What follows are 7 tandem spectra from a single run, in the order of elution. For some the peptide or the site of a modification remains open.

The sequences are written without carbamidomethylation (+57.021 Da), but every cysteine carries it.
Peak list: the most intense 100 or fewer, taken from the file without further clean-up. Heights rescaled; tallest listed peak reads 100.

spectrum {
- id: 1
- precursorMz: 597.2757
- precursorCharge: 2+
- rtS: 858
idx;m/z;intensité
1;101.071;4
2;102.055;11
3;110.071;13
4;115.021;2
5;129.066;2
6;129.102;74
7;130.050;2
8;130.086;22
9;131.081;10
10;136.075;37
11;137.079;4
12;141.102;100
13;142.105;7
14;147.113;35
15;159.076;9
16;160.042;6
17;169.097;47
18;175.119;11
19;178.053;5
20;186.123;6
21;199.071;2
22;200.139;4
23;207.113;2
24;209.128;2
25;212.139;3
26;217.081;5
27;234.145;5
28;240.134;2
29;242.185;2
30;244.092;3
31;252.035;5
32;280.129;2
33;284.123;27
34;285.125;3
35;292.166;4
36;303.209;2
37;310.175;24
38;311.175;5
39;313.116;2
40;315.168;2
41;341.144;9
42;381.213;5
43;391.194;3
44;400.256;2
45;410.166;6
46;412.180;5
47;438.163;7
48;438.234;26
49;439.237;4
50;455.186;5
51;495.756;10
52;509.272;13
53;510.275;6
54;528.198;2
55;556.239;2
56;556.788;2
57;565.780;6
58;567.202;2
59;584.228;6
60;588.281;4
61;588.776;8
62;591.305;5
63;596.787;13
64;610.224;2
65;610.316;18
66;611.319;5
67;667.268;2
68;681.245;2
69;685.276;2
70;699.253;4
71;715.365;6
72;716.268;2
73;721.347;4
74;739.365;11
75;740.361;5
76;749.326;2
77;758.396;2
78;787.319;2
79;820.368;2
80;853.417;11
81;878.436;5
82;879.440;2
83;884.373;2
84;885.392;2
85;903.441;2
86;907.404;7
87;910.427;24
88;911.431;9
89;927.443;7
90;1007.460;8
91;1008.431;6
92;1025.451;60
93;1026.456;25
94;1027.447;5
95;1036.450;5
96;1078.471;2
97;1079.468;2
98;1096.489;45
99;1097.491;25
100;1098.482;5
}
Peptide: unidentified

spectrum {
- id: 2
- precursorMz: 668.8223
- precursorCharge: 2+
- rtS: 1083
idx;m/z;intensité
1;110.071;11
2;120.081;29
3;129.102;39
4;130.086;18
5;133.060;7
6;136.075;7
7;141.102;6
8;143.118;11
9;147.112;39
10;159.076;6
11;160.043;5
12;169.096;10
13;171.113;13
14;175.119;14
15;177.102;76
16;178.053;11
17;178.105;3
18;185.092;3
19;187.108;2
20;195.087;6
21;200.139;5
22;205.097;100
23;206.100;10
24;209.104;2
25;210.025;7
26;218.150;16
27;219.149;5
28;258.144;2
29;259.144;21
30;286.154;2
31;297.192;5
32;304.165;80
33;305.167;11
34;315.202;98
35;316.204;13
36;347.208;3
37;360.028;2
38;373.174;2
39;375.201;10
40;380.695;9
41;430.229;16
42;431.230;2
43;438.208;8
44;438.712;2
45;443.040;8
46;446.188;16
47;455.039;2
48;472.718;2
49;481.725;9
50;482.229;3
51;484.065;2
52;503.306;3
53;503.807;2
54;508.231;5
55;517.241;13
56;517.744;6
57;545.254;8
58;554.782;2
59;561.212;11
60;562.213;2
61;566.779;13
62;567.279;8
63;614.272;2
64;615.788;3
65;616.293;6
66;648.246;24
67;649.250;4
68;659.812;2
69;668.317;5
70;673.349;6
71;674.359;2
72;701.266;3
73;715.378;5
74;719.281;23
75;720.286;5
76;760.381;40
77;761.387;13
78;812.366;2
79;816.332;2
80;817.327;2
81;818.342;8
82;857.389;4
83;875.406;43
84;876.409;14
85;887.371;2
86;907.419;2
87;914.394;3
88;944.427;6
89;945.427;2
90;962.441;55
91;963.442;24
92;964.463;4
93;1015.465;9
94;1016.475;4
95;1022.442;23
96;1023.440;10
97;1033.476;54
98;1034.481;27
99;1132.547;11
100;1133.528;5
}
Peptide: unassigned

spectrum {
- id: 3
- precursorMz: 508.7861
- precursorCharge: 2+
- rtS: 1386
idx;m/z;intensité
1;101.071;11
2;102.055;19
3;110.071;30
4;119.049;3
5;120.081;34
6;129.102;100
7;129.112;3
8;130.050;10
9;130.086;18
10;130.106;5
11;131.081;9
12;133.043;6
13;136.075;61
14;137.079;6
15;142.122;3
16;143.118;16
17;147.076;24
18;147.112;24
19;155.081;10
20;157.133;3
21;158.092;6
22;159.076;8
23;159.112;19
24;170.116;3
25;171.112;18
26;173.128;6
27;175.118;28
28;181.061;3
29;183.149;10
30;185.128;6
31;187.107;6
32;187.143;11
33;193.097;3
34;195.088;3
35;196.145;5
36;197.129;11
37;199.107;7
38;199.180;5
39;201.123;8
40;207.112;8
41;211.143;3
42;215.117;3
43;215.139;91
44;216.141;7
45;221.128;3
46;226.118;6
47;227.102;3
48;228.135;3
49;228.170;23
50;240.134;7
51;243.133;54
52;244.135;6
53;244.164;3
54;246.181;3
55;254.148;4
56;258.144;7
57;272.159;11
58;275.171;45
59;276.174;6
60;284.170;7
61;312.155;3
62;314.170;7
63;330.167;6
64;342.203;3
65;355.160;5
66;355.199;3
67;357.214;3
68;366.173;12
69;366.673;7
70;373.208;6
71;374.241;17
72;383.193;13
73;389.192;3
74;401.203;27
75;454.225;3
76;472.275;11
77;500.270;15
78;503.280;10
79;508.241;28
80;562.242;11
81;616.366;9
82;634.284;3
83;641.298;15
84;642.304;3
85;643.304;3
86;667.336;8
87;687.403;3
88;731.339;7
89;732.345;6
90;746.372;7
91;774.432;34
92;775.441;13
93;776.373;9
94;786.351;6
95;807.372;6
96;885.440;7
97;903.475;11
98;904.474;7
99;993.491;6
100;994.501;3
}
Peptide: IESALEVKQ
Match confidence: near certain, 99%
Cleavages seen: 8 of 8
Annotation: 101.071 immonium Q, 102.055 immonium E, 130.050 y1-NH3, 147.076 y1, 215.139 a2, 216.141 a2 isotope, 243.133 b2, 244.135 b2 isotope, 254.148 SAL-H2O internal, 258.144 y2-NH3, 272.159 SAL internal, 275.171 y2, 276.174 y2 isotope, 312.155 b3-H2O, 314.170 ALE internal, 330.167 b3, 342.203 LEV internal, 357.214 y3-NH3, 373.208 a4, 374.241 y3, 383.193 b4-H2O, 401.203 b4, 500.270 precursor-NH3²⁺, 503.280 y4, 616.366 y5, 687.403 y6, 774.432 y7, 775.441 y7 isotope, 903.475 y8, 904.474 y8 isotope

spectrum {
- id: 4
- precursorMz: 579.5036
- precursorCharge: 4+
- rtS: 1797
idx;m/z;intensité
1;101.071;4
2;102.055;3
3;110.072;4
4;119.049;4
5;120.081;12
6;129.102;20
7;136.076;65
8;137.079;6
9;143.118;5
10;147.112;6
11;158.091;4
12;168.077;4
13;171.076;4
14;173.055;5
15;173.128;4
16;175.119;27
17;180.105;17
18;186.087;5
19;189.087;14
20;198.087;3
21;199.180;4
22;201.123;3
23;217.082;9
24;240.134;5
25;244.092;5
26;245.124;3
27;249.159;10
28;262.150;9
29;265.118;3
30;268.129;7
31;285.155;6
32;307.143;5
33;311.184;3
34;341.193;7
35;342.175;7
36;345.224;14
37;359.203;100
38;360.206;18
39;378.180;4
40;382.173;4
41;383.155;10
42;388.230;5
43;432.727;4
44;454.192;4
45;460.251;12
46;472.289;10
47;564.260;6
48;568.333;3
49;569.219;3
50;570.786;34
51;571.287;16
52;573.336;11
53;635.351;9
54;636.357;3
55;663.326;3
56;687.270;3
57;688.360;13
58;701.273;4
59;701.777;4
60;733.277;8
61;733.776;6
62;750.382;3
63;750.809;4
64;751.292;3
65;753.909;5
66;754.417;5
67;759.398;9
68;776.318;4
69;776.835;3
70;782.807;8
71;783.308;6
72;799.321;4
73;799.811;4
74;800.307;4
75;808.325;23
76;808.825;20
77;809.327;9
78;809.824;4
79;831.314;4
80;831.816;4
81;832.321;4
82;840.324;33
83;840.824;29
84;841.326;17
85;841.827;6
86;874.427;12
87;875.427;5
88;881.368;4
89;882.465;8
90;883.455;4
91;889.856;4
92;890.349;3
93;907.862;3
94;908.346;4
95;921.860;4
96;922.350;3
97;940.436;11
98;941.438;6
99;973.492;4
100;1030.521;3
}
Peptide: no confident match

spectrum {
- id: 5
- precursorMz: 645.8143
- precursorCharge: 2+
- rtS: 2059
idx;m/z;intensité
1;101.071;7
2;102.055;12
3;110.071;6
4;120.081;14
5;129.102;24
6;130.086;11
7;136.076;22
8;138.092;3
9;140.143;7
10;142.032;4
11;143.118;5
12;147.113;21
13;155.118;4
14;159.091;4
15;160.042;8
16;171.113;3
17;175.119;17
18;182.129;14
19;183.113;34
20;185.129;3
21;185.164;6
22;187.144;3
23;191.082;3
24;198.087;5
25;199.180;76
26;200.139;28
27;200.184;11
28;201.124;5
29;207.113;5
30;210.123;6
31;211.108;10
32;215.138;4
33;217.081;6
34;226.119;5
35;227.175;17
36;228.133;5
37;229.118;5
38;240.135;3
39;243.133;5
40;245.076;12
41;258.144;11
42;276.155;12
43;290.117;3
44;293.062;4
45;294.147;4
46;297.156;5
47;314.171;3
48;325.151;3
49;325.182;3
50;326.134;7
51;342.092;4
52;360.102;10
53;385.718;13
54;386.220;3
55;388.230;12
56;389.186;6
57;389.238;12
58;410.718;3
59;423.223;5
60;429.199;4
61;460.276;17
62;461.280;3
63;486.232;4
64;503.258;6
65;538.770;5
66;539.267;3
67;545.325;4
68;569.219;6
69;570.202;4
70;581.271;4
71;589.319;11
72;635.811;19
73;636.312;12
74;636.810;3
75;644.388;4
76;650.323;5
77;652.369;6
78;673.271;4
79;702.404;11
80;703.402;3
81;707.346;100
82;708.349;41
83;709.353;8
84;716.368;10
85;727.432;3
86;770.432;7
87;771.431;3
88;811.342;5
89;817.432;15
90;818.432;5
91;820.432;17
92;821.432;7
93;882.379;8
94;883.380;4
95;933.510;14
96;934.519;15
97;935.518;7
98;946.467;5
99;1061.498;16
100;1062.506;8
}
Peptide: not identified

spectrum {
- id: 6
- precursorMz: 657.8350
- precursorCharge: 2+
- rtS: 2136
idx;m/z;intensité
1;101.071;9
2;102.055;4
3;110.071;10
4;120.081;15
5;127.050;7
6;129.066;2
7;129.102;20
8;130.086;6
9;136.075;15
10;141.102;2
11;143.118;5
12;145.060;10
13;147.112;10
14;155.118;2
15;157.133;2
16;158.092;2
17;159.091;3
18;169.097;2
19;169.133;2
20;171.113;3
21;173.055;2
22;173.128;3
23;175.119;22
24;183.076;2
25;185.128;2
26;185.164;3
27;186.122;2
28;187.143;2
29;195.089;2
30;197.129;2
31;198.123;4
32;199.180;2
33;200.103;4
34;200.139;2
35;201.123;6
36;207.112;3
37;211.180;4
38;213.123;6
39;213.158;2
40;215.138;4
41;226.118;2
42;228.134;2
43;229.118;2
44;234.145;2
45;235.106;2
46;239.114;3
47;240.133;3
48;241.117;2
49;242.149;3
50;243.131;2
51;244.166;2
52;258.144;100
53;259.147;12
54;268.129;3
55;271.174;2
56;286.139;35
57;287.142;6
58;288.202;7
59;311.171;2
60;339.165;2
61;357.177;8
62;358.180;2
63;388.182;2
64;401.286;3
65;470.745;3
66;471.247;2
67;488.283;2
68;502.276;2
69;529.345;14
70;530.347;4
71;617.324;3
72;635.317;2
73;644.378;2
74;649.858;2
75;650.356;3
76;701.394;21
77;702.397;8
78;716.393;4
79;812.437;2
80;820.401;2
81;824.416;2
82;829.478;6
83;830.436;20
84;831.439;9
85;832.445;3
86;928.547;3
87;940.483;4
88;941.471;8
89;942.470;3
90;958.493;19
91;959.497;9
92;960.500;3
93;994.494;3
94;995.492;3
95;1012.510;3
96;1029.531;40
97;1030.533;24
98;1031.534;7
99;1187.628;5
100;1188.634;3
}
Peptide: no confident match

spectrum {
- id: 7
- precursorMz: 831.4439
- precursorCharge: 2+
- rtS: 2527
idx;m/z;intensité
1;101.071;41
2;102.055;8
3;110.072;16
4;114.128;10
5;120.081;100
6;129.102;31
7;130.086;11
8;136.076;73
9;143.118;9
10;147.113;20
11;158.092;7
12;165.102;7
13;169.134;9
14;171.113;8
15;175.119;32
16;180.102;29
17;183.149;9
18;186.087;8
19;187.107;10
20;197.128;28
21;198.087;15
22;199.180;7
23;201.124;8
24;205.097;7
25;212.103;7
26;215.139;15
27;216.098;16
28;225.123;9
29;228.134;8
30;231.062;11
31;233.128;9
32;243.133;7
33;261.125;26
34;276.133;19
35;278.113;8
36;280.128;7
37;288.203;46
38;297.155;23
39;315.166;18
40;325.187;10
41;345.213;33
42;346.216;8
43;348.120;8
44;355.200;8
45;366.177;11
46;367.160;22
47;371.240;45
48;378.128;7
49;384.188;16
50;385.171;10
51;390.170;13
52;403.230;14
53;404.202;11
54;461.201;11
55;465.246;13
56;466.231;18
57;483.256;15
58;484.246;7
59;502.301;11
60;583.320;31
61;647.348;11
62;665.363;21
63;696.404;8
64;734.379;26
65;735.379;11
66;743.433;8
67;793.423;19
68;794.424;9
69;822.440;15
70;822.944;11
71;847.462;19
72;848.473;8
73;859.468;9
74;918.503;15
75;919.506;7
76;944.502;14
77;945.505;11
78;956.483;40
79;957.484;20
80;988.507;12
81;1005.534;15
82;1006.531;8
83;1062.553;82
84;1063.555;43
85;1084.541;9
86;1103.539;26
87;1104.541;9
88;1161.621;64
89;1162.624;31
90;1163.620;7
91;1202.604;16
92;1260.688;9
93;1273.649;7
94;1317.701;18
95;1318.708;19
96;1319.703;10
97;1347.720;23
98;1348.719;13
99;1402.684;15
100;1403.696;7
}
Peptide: KSEGRVSSVSIEDIR
Match confidence: very likely, 85%
Cleavages seen: 5 of 14
Annotation: 102.055 immonium E, 158.092 y1-NH3, 175.119 y1, 288.203 y2, 384.188 b4-H2O, 385.171 b4-NH3, 403.230 y3, 822.440 precursor-H2O²⁺, 822.944 precursor-H2O²⁺ isotope, 1260.688 y11, 1317.701 y12, 1318.708 y12 isotope, 1319.703 y12 2nd isotope

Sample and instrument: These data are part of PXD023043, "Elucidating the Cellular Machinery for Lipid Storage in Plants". Organism: Nicotiana benthamiana. Experimental condition: material: leaf GFP affinity capture eluate; extract: GFP-Trap pull-down, in-gel trypsin digest. Digestion: trypsin. What were the spectra measured on? Q Exactive.